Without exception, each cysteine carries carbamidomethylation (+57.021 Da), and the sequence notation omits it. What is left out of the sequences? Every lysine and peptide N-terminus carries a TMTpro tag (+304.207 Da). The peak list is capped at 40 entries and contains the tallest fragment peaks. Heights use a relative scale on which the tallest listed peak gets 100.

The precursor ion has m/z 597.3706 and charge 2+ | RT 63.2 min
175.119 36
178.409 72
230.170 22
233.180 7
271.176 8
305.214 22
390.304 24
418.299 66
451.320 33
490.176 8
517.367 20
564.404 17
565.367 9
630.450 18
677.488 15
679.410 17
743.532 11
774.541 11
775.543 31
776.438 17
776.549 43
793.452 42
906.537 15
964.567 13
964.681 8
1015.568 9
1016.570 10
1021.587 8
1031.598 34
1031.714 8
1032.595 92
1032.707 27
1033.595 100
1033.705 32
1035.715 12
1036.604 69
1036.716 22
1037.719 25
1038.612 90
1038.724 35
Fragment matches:
175.12 → y1
271.18 → y2-NH3
305.21 → whole tag
390.30 → a1
418.30 → b1
565.37 → b2
679.41 → b3
776.44 → y6
793.45 → b4
906.54 → b5
First choice: IFNNILR - 0.99
Precursor error: +1.1 ppm
Explained intensity: 22%
Cleavages seen: 6 of 6
Observed mass: 1192.727 Da
Peptide ends: one end was not made by the enzyme
Order taken from the database: none

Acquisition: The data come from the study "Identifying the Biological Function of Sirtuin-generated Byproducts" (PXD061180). The sample was sourced from Homo sapiens. Conditions of this sample: strain: HCT116; material: cell lysate; extract: soluble fraction after 48-58 °C heat gradient; multiplexed treatments: water control, O-acetyl-ADP-ribose, ADP-ribose, nicotinamide, NAD, AMP (1 mM each). The digesting enzyme was trypsin. MS instrument: Orbitrap Fusion Lumos | fragmentation: HCD.